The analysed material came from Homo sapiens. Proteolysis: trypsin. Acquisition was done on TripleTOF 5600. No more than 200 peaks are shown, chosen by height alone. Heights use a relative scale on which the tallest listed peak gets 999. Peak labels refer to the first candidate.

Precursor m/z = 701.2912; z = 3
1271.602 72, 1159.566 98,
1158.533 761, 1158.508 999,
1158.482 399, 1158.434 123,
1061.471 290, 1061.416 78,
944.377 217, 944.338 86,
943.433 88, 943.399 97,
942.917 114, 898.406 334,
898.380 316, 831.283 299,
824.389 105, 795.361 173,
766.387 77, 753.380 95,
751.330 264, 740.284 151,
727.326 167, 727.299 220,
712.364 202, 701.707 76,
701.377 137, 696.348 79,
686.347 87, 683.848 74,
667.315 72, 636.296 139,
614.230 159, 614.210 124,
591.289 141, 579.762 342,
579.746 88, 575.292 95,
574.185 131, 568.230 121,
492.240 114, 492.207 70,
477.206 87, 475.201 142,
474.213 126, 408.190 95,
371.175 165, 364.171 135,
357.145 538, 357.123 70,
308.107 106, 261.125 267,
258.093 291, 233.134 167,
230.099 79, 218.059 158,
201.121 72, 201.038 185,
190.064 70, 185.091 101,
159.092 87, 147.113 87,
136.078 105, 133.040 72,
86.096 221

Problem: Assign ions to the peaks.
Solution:
- 147.113: y1 +K
- 364.171: y3 +GC[Carbamidomethyl]
- 591.289: y5 +VQ
- 751.330: y6 +C[Carbamidomethyl]
- 898.380: y7 +F
- 1061.471: y8 +Y
- 1158.508: y9 +P
- 579.762: y9(2+)
- 1271.602: y10 +L
- 636.296: y10(2+)
- 942.917: y16(2+)
- 218.059: b2 +GC[Carbamidomethyl]
- 574.185: b6
- 831.283: b8 +PC[Carbamidomethyl]
- 944.377: b9 +L
- 474.213: y4-18
- 475.201: y4-17
- 190.064: a2
- 357.145: internal PSGD
- 371.175: internal PC[Carbamidomethyl]L
- 568.230: internal PYFC[Carbamidomethyl]
- 614.230: internal PSGDPC[Carbamidomethyl]
- 795.361: internal PYFC[Carbamidomethyl]VQ
- 86.096: imm L/I
- 136.078: imm Y

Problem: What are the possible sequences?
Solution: GC[Carbamidomethyl]PSGDPC[Carbamidomethyl]LPYFC[Carbamidomethyl]VQGC[Carbamidomethyl]K
Match confidence: secure, 99%
Other contenders: none found

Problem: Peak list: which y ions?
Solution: y1, y3, y5, y6, y7, y8, y9, y10 and y16.

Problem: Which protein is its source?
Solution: Reversion-inducing cysteine-rich protein with Kazal motifs (RECK, O95980), residues 511 to 528.

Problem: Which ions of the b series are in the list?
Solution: b2, b6, b8 and b9.